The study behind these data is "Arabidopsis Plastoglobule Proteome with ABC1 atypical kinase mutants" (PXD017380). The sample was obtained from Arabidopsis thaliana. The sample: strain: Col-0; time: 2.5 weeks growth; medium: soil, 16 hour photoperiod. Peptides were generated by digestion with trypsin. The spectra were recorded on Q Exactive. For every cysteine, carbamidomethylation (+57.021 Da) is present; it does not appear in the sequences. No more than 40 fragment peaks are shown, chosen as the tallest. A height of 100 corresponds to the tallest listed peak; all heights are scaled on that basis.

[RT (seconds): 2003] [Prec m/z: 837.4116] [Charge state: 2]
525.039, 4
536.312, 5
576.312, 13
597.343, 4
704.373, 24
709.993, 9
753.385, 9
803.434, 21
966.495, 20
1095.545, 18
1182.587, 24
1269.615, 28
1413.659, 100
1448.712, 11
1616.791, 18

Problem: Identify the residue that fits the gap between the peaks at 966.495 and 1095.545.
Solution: Here the gap is 129.050, a match for glutamate (E) with its residue mass of 129.043.

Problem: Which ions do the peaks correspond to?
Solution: y5 = 576.312 | y6 = 704.373 | y7 = 803.434 | y8 = 966.495 | y9 = 1095.545 | y10 = 1182.587 | y11 = 1269.615 | y13 = 1413.659

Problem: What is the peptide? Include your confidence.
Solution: IFGSSSEYVQSNISR
ID confidence: confident

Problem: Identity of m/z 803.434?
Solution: m/z 803.434 is labelled y7, which refers to the last 7 residues (VQSNISR), charge 1+.

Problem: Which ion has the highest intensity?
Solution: The ion observed at m/z 1413.659 is y13. It represents the last 13 residues (GSSSEYVQSNISR), charge 1+.

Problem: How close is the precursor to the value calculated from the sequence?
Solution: Theory gives m/z 837.4101; the error is then +1.8 ppm.